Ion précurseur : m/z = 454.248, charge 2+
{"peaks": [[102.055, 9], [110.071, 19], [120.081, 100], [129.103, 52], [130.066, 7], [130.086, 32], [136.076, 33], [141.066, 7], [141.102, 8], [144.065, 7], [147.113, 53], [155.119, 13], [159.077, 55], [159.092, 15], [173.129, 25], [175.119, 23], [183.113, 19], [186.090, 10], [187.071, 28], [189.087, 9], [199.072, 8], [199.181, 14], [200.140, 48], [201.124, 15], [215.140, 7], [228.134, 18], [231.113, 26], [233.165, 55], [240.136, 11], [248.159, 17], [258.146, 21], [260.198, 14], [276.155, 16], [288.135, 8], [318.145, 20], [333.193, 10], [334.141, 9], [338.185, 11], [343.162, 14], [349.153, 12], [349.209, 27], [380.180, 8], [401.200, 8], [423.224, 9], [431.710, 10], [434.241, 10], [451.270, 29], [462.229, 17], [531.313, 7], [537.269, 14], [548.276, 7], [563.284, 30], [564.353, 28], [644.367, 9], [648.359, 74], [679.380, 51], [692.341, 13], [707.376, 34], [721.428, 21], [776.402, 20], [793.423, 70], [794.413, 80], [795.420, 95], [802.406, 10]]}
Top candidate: LSGINFEK
Estimated confidence: 0.99
Next best: none found
Chemical formula: C41H66N10O13
Matched intensity: 33%
Cleavages seen: 7 of 7
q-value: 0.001
Fragment annotation: 147.113 -> y1, 276.155 -> y2, 423.224 -> y3, 537.269 -> y4, 707.376 -> y6, 794.413 -> y7, 201.124 -> b2, 258.146 -> b3, 129.103 -> y1-H2O, 130.086 -> y1-NH3, 776.402 -> y7-H2O, 183.113 -> b2-H2O, 240.136 -> b3-H2O, 173.129 -> a2, 102.055 -> immonium E, 120.081 -> immonium F
Likely co-fragmented peptide: INDILYR (2+), giving 175.119 -> y1, 228.134 -> b2, 338.185 -> y2, 343.162 -> b3, 451.270 -> y3, 564.353 -> y4, 679.380 -> y5, 793.423 -> y6

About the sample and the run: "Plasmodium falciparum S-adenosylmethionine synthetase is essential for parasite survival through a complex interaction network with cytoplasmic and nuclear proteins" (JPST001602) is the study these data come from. Experimental condition: organism: Plasmodium falciparum; strain: NF54; extract: streptavidin pull-down of biotinylated proteins; method: nanoLC-MS/MS Orbitrap Exploris 480 DDA positive mode. The peptides come from proteins digested with trypsin. Frag. method: HCD.